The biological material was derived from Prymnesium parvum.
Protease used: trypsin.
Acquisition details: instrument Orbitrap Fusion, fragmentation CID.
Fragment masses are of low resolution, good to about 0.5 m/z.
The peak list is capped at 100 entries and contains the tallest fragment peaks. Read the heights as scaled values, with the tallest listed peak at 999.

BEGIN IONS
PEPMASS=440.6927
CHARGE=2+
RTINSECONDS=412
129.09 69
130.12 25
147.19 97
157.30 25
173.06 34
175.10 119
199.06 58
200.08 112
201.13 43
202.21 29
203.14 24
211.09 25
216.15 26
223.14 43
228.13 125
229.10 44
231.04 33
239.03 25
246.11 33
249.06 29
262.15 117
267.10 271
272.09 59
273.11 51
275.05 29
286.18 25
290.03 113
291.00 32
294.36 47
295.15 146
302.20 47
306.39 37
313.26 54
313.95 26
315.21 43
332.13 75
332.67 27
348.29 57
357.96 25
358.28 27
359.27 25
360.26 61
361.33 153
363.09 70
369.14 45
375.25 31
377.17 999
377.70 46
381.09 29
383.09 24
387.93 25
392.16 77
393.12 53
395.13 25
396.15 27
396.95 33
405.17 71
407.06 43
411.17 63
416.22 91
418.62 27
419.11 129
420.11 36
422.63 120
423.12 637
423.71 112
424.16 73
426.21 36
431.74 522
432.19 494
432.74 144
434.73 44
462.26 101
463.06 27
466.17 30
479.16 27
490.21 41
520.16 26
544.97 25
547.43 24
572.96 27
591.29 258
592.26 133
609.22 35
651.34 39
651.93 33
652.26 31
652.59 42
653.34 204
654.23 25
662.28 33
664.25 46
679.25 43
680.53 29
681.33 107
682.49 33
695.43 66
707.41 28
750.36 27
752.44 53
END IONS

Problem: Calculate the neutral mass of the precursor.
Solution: It is 879.371 Da, since (m/z − 1.00728) × 2 gives that value.

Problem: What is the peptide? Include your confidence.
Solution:
1. C(cam)EETSVR	fairly confident, 90%

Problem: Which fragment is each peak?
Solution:
prec-H2O++ 431.74
y5 591.29
y3 361.33
y5 M+1 592.26
b3 419.11
y1 175.10
a2 262.15
b2 290.03
y4 462.26
b2-H2O 272.09
b3 M+1 420.11
y4 M+1 463.06
b4 520.16

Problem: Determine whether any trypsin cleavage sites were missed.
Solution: None were missed.